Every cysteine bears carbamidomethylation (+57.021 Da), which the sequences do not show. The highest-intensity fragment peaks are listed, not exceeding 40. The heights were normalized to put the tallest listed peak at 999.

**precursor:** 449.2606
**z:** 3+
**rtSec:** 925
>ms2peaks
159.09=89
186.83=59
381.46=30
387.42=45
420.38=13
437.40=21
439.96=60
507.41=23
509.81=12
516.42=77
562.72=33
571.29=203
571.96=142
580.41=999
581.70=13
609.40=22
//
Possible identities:
#1 SVQEEIIKKSGK 90%
Modifications: none
Molecular formula: C58H104N16O20
Theoretical neutral mass: 1344.7613 Da
Precursor mass error: -1.0 ppm
Matched intensity: 85%
Cleavages seen: 3 of 11
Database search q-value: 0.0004
Source protein: Elongation factor G (fusA, A0A2T5IP98)
Position in protein: 681-692
Fragment assignments:
| m/z | ion |
|---|---|
| 516.42 | y9²⁺ |
| 580.41 | y10²⁺ |
| 571.96 | b10²⁺ |
| 507.41 | y9-H2O²⁺ |
| 571.29 | y10-H2O²⁺ |
| 562.72 | b10-H2O²⁺ |
| 159.09 | a2 |

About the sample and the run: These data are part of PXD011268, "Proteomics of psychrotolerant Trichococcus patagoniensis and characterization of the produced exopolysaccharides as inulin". Species sampled: Trichococcus patagoniensis. Experimental condition: strain: DSM 18806T; material: cells; treatment: growth at 30 °C; extract: French press lysate, in-gel tryptic digest; fraction: gel slice a. The sample was digested using trypsin. Fragmentation was carried out by CID, with LTQ Orbitrap as the instrument. Low-resolution MS/MS; allow 0.5 m/z on fragment masses.